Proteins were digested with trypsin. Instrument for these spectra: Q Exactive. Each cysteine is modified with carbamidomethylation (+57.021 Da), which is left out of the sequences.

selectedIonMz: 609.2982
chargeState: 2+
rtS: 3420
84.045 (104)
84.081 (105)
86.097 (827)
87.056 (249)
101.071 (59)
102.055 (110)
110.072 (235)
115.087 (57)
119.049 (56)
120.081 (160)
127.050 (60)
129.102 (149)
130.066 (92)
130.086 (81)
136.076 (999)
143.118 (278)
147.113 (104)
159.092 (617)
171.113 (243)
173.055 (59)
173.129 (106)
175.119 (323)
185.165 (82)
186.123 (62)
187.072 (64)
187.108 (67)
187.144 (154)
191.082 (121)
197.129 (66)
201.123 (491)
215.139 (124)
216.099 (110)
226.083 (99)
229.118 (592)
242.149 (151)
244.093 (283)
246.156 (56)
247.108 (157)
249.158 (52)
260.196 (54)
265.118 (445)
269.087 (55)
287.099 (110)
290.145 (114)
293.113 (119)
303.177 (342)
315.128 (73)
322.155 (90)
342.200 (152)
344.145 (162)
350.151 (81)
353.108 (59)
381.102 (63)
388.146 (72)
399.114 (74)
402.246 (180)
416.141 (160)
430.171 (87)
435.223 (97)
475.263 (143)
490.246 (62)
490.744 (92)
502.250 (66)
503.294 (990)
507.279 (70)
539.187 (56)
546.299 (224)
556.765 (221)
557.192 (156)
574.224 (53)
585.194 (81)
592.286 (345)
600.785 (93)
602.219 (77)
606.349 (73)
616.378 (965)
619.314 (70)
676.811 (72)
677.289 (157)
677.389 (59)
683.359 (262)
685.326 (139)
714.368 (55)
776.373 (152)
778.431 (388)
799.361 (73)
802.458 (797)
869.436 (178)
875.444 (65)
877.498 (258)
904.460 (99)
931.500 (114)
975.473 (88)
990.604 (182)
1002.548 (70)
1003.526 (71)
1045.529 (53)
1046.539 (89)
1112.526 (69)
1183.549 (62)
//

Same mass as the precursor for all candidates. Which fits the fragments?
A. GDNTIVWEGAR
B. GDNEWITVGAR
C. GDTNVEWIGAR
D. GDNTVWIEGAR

B, i.e. GDNEWITVGAR. Matched b and y ions per candidate: 8 for A, 12 for B, 6 for C and 8 for D.

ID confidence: 99%
Peak identities: 84.045 is immonium E-H2O; 86.097 is immonium L/I; 87.056 is immonium N; 102.055 is immonium E; 159.092 is immonium W; 173.055 is b2; 175.119 is y1; 246.156 is y2; 269.087 is b3-H2O; 287.099 is b3; 303.177 is y3; 388.146 is a4; 399.114 is b4-NH3; 402.246 is y4; 416.141 is b4; 430.171 is int NEW; 503.294 is y5; 574.224 is a5; 585.194 is b5-NH3; 600.785 is precursor-NH3 2+; 602.219 is b5; 616.378 is y6; 802.458 is y7; 931.500 is y8